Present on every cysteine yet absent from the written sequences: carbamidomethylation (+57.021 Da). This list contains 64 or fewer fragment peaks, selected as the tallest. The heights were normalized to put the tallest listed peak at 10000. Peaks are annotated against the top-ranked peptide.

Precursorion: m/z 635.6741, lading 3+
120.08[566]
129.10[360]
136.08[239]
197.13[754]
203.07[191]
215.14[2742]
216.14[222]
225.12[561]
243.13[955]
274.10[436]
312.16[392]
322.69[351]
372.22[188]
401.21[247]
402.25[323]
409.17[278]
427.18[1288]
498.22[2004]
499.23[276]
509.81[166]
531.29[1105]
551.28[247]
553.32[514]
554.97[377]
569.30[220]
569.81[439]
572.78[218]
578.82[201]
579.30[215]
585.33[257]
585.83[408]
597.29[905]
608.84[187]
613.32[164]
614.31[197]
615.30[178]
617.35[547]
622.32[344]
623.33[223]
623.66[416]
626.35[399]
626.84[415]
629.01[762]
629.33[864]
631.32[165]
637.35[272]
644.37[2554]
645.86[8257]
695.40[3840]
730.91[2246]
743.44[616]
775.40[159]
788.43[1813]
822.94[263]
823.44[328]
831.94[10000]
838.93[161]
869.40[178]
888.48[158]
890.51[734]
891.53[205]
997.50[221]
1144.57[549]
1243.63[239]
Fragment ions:
* 120.08 = imm. F
* 203.07 = int SD
* 215.14 = a(2)
* 225.12 = b(2)-H2O
* 243.13 = b(2)
* 274.10 = int SDA
* 312.16 = b(3)-H2O
* 322.69 = y(5)^2
* 372.22 = y(6)^2
* 401.21 = int GQSK
* 402.25 = y(3)
* 427.18 = b(4)-H2O
* 498.22 = b(5)-H2O
* 509.81 = y(8)^2
* 531.29 = y(4)
* 553.32 = y(9)^2
* 554.97 = y(15)^3
* 572.78 = b(11)-H2O^2
* 597.29 = b(6)-H2O
* 608.84 = y(10)-NH3^2
* 615.30 = b(6)
* 617.35 = y(10)^2
* 622.32 = b(12)-H2O^2
* 631.32 = b(12)^2
* 637.35 = y(11)-NH3^2
* 644.37 = y(5)
* 645.86 = y(11)^2
* 695.40 = y(12)^2
* 730.91 = y(13)^2
* 743.44 = y(6)
* 788.43 = y(14)^2
* 822.94 = y(15)-H2O^2
* 823.44 = y(15)-NH3^2
* 831.94 = y(15)^2
* 869.40 = b(9)-H2O
* 888.48 = y(16)^2
* 890.51 = y(7)
* 997.50 = b(10)-H2O
* 1144.57 = b(11)-H2O
* 1243.63 = b(12)-H2O
Sequences that fit: {"EISDAVGQSKFVLENLR": 0.99}
Formula: C83H137N23O28
Calculated mass: 1904.0003 Da
Precursor mass error: +0.1 ppm
Matched intensity: 85%
Bond coverage: 14 of 16
Observed mass: 1904.000 Da
Order not shown by the fragments: N15-R17

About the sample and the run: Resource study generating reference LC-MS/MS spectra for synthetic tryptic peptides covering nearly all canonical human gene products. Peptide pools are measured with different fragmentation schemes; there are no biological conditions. Precursor fragmentation: HCD. The peptides are synthetic standards.